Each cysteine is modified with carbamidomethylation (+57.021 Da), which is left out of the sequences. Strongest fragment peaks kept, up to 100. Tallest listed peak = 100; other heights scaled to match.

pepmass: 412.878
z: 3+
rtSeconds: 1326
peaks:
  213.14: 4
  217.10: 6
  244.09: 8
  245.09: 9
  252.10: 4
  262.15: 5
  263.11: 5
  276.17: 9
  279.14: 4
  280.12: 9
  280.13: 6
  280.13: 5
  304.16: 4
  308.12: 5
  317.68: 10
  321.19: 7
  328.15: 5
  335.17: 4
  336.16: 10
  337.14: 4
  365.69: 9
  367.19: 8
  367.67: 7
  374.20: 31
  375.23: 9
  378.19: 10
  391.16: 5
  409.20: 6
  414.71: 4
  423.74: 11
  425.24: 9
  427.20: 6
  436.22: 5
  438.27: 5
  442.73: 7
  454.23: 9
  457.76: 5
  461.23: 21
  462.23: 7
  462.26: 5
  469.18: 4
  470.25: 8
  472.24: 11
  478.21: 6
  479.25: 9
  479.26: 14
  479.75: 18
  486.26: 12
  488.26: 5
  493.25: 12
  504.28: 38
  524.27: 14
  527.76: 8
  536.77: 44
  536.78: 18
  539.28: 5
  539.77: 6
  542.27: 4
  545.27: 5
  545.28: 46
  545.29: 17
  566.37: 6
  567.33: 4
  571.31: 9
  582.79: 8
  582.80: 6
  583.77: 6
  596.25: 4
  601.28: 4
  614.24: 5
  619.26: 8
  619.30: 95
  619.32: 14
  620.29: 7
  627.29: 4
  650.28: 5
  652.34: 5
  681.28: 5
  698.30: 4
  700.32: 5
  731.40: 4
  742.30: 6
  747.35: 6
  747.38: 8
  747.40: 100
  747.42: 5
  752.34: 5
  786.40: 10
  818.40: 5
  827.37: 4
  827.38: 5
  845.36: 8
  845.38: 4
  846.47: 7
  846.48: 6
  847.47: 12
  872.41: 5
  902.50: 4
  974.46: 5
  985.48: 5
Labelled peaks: 276.17 y2, 375.23 y3, 504.28 y4, 619.30 y5, 747.40 y6, 374.20 y6(2+), 846.47 y7, 423.74 y7(2+), 488.26 y8(2+), 545.28 y9(2+), 391.16 b3, 486.26 y4-18, 365.69 y6-17(2+), 479.25 y8-18(2+), 536.77 y9-17(2+), 245.09 b2-17, 845.36 b7-17, 472.24 internal EVKD
Proposed sequence: FNEVKDEVTR, probability 99%
Chemical formula: C53H85N15O19
Calculated monoisotopic mass: 1235.6146 Da
Share of listed intensity explained: 45%
Backbone bonds with an ion: 8 of 9
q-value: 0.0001
Taxon: Candidatus Lokiarchaeum
Stretches of unproven order: T9-R10

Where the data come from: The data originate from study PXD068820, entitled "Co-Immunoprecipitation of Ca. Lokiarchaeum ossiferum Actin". The material is from Candidatus Lokiarchaeum ossiferum. Sample details: material: formaldehyde-crosslinked cell lysate; treatment: anti-Lokiactin antibody pull-down; extract: immunoprecipitation, on-bead digest. Protease for the digest: trypsin. Source instrument: timsTOF HT.